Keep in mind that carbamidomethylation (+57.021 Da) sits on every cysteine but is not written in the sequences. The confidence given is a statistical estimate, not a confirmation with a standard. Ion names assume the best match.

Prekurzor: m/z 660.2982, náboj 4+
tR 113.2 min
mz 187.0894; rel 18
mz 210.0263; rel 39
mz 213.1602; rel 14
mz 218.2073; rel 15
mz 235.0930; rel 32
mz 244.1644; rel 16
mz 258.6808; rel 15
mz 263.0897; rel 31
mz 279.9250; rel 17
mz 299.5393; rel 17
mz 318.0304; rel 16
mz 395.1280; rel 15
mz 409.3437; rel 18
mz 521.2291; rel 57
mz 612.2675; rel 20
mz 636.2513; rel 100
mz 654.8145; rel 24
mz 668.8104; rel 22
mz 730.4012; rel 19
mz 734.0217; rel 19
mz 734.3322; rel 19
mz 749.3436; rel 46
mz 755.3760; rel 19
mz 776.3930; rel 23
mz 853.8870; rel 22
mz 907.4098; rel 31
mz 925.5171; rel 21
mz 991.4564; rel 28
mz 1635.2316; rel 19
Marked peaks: 521.2291 -> y3 +CWR; 636.2513 -> y4 +D; 749.3436 -> y5 +L; 907.4098 -> y7 +GT; 263.0897 -> b2 +MM; 612.2675 -> b11++; 668.8104 -> b12++ +I; 734.3322 -> b13++ +M; 235.0930 -> a2
Sequences that fit:
1) MMMQSGRKGTDIMYTGTLDCWR [0.90]
Modifications: only the fixed ones | Monoisotopic mass: 2637.1630 Da | Matched intensity: 48% | Cleavages seen: 8 of 21 | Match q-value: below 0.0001 | Measured neutral mass: 2637.164 Da

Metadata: Species listed for the study: Homo sapiens and Mus musculus. The proteins were cleaved with trypsin. Run on Q Exactive.